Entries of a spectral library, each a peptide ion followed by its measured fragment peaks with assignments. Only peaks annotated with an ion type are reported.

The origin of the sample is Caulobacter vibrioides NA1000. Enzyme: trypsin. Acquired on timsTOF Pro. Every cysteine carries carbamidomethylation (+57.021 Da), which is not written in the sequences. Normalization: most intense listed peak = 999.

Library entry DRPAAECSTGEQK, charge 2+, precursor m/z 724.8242
258.14	15	y2-NH3
404.22	10	y3
461.23	25	y4
640.30	20	b6
649.32	12	y6
938.38	12	y8
1174.47	36	b11
1177.52	15	y11
1333.61	72	y12
1448.64	999	precursor
Reliability: 0.99

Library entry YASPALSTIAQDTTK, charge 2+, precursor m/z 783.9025
235.11	376	b2
282.18	148	int PAL
349.21	96	y3
369.21	121	int SPAL
419.20	116	b4
472.22	77	b5-H2O
585.31	180	b6-H2O
592.30	165	y5
603.31	458	b6
614.33	136	y12-H2O²⁺
623.34	999	y12²⁺
657.85	403	y13-H2O²⁺
663.33	501	y6
775.40	106	precursor-NH3²⁺
775.91	183	precursor-NH3²⁺ iso1
776.40	514	y7
877.46	194	y8
904.48	82	b9
964.49	769	y9
1077.58	687	y10
1148.61	152	y11
1245.66	306	y12
1332.70	989	y13
Reliability: 0.99

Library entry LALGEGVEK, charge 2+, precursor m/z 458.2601
244.09	79	int GEG
276.16	25	y2
343.16	31	int GEGV
357.18	54	int LGEG
357.20	15	y7-H2O²⁺
357.21	15	y3-H2O
366.20	34	y7²⁺
375.23	51	y3
432.25	242	y4
543.28	19	y5-H2O
561.29	94	y5
618.31	737	y6
731.39	999	y7
784.42	30	y8-H2O
802.43	493	y8
Reliability: 0.99